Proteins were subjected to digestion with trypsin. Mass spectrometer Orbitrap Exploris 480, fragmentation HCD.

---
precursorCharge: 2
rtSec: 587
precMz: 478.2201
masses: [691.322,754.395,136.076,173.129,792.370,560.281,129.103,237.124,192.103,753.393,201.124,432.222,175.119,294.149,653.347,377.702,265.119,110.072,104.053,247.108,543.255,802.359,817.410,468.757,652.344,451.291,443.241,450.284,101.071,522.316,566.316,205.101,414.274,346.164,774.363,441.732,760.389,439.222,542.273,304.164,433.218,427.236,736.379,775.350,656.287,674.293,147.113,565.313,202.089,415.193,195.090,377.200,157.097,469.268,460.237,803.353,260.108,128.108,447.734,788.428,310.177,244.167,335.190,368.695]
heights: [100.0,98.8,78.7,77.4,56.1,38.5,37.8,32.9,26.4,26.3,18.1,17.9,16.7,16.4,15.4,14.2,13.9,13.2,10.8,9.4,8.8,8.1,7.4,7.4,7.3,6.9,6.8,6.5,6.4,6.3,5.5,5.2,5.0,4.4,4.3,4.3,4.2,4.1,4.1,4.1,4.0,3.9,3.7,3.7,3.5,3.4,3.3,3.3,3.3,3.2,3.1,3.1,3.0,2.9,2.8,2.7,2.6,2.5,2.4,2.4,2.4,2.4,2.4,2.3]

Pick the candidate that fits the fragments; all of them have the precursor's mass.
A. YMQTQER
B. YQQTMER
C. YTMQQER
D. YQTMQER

C fits best.

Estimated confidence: 99%
Peak labels: 175.12 y1, 304.16 y2, 432.22 y3, 560.28 y4, 691.32 y5, 346.16 y5²⁺, 792.37 y6, 265.12 b2, 415.19 y3-NH3, 542.27 y4-H2O, 543.26 y4-NH3, 674.29 y5-NH3, 774.36 y6-H2O, 775.35 y6-NH3, 247.11 b2-H2O, 237.12 a2, 260.11 MQ internal, 101.07 Q immonium, 104.05 M immonium, 136.08 Y immonium